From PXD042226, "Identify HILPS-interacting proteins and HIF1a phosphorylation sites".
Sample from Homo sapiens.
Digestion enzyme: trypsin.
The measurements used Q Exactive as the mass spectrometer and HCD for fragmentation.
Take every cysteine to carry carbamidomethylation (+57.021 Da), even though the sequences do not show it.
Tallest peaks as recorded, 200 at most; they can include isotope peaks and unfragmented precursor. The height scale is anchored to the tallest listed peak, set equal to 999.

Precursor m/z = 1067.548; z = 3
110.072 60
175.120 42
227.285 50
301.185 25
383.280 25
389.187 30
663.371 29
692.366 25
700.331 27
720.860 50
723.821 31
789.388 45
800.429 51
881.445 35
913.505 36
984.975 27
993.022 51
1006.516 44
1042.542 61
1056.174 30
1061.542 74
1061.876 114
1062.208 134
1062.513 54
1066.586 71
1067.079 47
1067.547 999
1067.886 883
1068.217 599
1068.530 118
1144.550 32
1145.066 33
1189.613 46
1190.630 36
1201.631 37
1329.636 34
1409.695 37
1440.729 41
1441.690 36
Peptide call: IIRPLSVFGYTDNFHGGHFEIHFNQVR
Conf.: 90%
Modified residues: none
Chemical formula: C149H214N42O38
Intensity explained: 82%
Bonds covered: 10 of 26
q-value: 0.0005
Species: Homo sapiens
Stretches of unproven order: I1-R3, P4-F14, G17-H18, F23-V26
Ions assigned: 110.072 immonium H, 175.120 y1, 383.280 b3, 663.371 y5, 692.366 y11^2, 720.860 y12^2, 789.388 y13^2, 800.429 y6, 913.505 y7, 1006.516 b18^2, 1042.542 y8, 1061.542 precursor-H2O^3, 1061.876 precursor-H2O^3 isotope, 1062.208 precursor-H2O^3 2nd isotope, 1067.547 precursor^3, 1067.886 precursor^3 isotope, 1068.217 precursor^3 2nd isotope, 1144.550 b20^2, 1189.613 y9, 1409.695 y24^2, 1440.729 y12